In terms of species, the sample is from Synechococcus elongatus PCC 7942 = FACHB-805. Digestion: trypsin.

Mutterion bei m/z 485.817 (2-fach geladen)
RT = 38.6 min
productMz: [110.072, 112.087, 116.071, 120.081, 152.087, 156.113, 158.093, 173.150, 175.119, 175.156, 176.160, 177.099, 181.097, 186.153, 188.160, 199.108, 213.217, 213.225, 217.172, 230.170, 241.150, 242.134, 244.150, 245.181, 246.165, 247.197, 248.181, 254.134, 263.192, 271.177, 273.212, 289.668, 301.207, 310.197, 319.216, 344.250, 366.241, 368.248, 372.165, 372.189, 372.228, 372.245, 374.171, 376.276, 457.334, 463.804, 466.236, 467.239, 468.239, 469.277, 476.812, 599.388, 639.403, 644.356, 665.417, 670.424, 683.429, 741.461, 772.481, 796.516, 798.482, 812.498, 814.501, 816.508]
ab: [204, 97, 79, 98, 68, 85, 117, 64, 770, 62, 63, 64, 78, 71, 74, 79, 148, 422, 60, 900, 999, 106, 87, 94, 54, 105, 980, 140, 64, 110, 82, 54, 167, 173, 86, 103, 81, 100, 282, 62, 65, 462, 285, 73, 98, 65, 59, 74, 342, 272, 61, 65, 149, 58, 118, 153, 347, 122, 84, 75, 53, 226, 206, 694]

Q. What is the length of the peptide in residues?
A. Peptide length = 7 residues.

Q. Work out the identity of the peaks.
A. 175.119 -> y1, 599.388 -> y5, 670.424 -> y6, 301.207 -> b1, 372.245 -> b2, 683.429 -> b5, 796.516 -> b6, 158.093 -> y1-NH3, 271.177 -> y2-NH3, 372.228 -> y3-NH3, 469.277 -> y4-NH3, 665.417 -> b5-H2O, 273.212 -> a1, 344.250 -> a2, 457.334 -> a3, 476.812 -> p-H2O²⁺, 112.087 -> imm R-NH3, 230.170 -> intact tag

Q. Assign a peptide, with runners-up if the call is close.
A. [+229.1629]-AALPTIR, probability 95%